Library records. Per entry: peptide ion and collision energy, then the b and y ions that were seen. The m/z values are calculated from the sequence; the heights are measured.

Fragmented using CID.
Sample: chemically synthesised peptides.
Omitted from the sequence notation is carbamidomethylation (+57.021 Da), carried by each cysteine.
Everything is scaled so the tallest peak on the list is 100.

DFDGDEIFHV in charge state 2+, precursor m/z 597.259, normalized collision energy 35
255.145 8 y2
263.103 25 b2
378.130 16 b3
380.187 1 y6^2
402.214 25 y3
408.698 1 y7^2
435.151 5 b4
466.211 5 y8^2
515.298 24 y4
538.720 16 b9^2
539.746 9 y9^2
550.178 11 b5
644.340 19 y5
679.221 11 b6
759.367 13 y6
792.305 17 b7
816.389 44 y7
931.416 100 y8
939.373 8 b8
1076.432 3 b9
1078.484 1 y9

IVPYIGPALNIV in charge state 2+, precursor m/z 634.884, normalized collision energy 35
213.160 6 b2
231.170 2 y2
310.213 1 b3
345.213 7 y3
458.297 3 y4
473.276 14 b4
586.360 91 b5
626.387 15 y6
643.381 5 b6
683.409 100 y7
740.434 1 b7
796.493 31 y8
811.471 4 b8
924.555 14 b9
959.556 1 y9
1038.598 15 b10
1056.609 7 y10
1151.682 6 b11
1155.677 1 y11

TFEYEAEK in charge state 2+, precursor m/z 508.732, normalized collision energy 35
147.113 1 y1
249.123 24 b2
276.155 1 y2
347.193 2 y3
378.166 6 b3
458.208 4 y7^2
476.235 3 y4
541.229 1 b4
639.298 22 y5
670.272 1 b5
741.309 1 b6
768.341 100 y6
870.352 1 b7
915.409 2 y7

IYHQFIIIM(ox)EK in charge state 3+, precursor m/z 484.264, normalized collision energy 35
147.113 1 y1
212.099 1 y3^2
268.641 4 y4^2
271.640 1 b4^2
276.155 1 y2
277.155 1 b2
325.183 25 y5^2
345.174 8 b5^2
381.725 4 y6^2
401.716 51 b6^2
414.214 2 b3
423.191 11 y3
455.259 1 y7^2
458.258 23 b7^2
514.800 3 b8^2
519.289 2 y8^2
536.275 54 y4
542.272 2 b4
587.818 8 y9^2
588.318 8 b9^2
649.359 100 y5
652.839 1 b10^2
669.350 17 y10^2
689.341 32 b5
762.443 6 y6
802.425 32 b6
909.511 1 y7
915.509 4 b7
1028.593 1 b8
1037.570 1 y8

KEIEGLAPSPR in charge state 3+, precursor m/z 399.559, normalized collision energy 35
129.576 1 b2^2
136.589 1 y2^2
175.119 1 y1
180.106 1 y3^2
186.118 1 b3^2
250.639 1 b4^2
258.145 1 b2
264.150 20 y5^2
272.172 4 y2
320.692 1 y6^2
349.203 1 y7^2
359.204 5 y3
371.229 100 b3
419.737 1 b8^2
456.257 88 y4
463.253 1 b9^2
470.267 1 y9^2
500.271 1 b4
511.779 1 b10^2
527.294 5 y5
534.788 1 y10^2
557.293 3 b5
640.378 1 y6
670.377 29 b6
697.399 1 y7
741.414 24 b7
925.499 1 b9

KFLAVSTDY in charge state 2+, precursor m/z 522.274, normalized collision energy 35
182.081 6 y1
276.171 1 b2
280.184 1 b5^2
297.108 11 y2
323.700 1 b6^2
374.224 1 b7^2
389.255 5 b3
398.156 2 y3
431.737 2 b8^2
460.292 7 b4
485.188 77 y4
559.360 100 b5
584.256 6 y5
646.392 4 b6
655.293 5 y6
747.440 6 b7
768.377 1 y7
862.467 19 b8
915.446 1 y8

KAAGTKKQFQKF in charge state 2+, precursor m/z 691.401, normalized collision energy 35
271.176 1 b3
294.181 4 y2
328.198 1 b4
422.240 1 y3
429.246 2 b5
480.785 2 b9^2
544.814 26 b10^2
556.317 1 y9^2
557.341 6 b6
569.308 3 y4
591.835 14 y10^2
608.862 100 b11^2
627.354 24 y11^2
685.436 2 b7
697.367 1 y5
813.494 3 b8
825.462 8 y6
953.557 3 y7
960.562 7 b9
1054.604 1 y8
1088.621 12 b10
1111.626 2 y9
1182.663 3 y10
1253.700 1 y11

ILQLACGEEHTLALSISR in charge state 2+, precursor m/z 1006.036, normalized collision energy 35
355.234 21 b3
375.235 7 y3
462.267 49 y4
468.318 6 b4
499.293 4 y9^2
539.355 11 b5
575.351 31 y5
576.279 12 b10^2
628.336 7 y11^2
646.388 65 y6
683.345 5 b12^2
699.386 11 b6
736.862 28 y13^2
756.407 8 b7
759.472 41 y7
772.380 34 y14^2
775.406 6 b14^2
818.922 6 b15^2
828.922 57 y15^2
860.520 70 y8
875.464 31 b16^2
885.450 53 b8
892.952 55 y16^2
918.980 9 b17^2
949.494 35 y17^2
997.579 99 y9
1014.492 7 b9
1126.621 69 y10
1151.551 32 b10
1252.599 33 b11
1255.664 29 y11
1312.686 84 y12
1365.683 39 b12
1436.720 35 b13
1472.716 100 y13
1543.753 64 y14
1549.804 53 b14
1636.836 5 b15
1656.837 17 y15
1749.920 5 b16
1784.896 4 y16
1836.952 7 b17

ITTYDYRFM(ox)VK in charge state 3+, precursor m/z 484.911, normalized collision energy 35
147.113 2 y1
197.112 1 y3^2
215.139 7 b2
246.181 2 y2
316.187 1 b3
393.217 2 y3
430.228 35 y6^2
457.224 10 b7^2
479.250 20 b4
487.742 1 y7^2
594.277 8 b5
604.276 1 b9^2
619.797 100 y9^2
670.321 37 y10^2
696.386 1 y5
757.340 3 b6
859.449 1 y6